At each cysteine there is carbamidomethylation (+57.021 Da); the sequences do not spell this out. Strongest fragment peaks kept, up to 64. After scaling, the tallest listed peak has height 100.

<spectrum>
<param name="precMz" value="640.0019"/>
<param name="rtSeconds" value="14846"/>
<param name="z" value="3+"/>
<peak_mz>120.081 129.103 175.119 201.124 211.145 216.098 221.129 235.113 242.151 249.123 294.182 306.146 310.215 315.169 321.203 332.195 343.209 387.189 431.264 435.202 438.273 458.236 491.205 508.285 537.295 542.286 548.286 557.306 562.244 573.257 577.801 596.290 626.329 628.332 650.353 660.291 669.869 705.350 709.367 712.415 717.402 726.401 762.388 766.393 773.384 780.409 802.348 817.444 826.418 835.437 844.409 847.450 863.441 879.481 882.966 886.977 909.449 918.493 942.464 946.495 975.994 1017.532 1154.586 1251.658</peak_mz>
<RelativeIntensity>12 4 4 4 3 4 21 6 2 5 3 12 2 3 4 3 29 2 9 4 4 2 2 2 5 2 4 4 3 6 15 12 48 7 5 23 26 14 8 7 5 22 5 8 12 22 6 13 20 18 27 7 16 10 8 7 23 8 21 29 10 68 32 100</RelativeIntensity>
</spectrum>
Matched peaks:
* 120.081 = immonium F
* 175.119 = y1+
* 211.145 = internal LP
* 221.129 = a2+
* 249.123 = b2+
* 306.146 = internal SFA
* 332.195 = internal FAL
* 343.209 = y3+
* 435.202 = internal PHAE
* 458.236 = y4+
* 557.306 = y5+
* 577.801 = y10++
* 626.329 = y11++
* 817.444 = y7+
* 835.437 = y15++
* 863.441 = b16-H2O++
* 946.495 = y8+
* 1017.532 = y9+
* 1154.586 = y10+
* 1251.658 = y11+
Top hit: TFSFALPHAEFLVDPAR, high, 99%
Modifications: none; Elemental formula: C91H132N22O24; Calculated monoisotopic mass: 1916.9785 Da; Precursor mass error: +2.8 ppm; Intensity explained: 53%; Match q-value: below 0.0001; Protein: C2H2 type zinc-finger protein (BN1205_092450, A0A125YUH2); Position in protein: 245-261; Organism: Toxoplasma gondii; Residues whose order the peaks leave open: T1-F2, S3-L6, F11-L12, P15-A16
Apparently also in the isolation window: AGISQFDAIELHDTLVALSM[Oxidation]NHR (4+), giving b3+ 242.151, y4+ 573.257, y5+ 660.291, y7+ 844.409

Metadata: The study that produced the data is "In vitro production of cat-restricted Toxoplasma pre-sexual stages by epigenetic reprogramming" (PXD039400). Organisms in this study: Homo sapiens and Toxoplasma gondii RH. Conditions of this sample: strain: RH AP2XII-1 mAID / AP2XI-2 mAID; material: infected human foreskin fibroblast cells; genotype: AP2XII-1 and AP2XI-2 conditional double knockdown (auxin-inducible degron); treatment: indole-3-acetic acid (AP2 depletion); time: 48 h; medium: DMEM with 10% fetal bovine serum. Protease used: trypsin. For these measurements the instrument was Q Exactive HF.